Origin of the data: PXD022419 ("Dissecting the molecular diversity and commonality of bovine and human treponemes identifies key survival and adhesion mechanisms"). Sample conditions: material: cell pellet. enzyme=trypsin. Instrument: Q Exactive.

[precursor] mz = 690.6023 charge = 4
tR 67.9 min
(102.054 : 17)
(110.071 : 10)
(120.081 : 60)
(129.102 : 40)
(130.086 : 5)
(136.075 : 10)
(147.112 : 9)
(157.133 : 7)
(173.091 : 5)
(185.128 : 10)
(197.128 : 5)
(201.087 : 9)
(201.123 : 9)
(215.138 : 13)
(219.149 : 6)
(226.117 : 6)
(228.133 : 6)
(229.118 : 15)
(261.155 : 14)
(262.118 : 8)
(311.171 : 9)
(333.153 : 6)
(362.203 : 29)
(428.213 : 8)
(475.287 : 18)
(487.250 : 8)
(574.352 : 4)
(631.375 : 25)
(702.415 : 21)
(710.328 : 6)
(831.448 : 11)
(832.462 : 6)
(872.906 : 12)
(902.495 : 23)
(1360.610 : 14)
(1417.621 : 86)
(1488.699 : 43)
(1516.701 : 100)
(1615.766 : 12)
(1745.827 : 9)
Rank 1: KDLGIHSEMFSDGVVELAEAGVITNK
Match confidence: 0.99
Competing matches: -
Mods: none
Precursor error: -1.7 ppm
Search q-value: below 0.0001
Measured neutral mass: 2758.380 Da
Peak labels: 102.054 is imm(E), 110.071 is imm(H), 120.081 is imm(F), 129.102 is y1-H2O, 130.086 is y1-NH3, 147.112 is y1, 157.133 is internal LA-CO, 173.091 is y3-NH3++, 185.128 is internal LA, 197.128 is internal IT-H2O, 201.087 is internal AE, 201.123 is internal DL-CO, 215.138 is internal IT, 226.117 is b2-H2O, 228.133 is internal AGV, 229.118 is internal DL, 261.155 is y2, 362.203 is y3, 475.287 is y4, 574.352 is y5, 631.375 is y6, 702.415 is y7, 710.328 is b20+++, 831.448 is y8, 872.906 is b16++, 902.495 is y9, 1360.610 is b12, 1417.621 is b13, 1488.699 is a14, 1516.701 is b14, 1615.766 is b15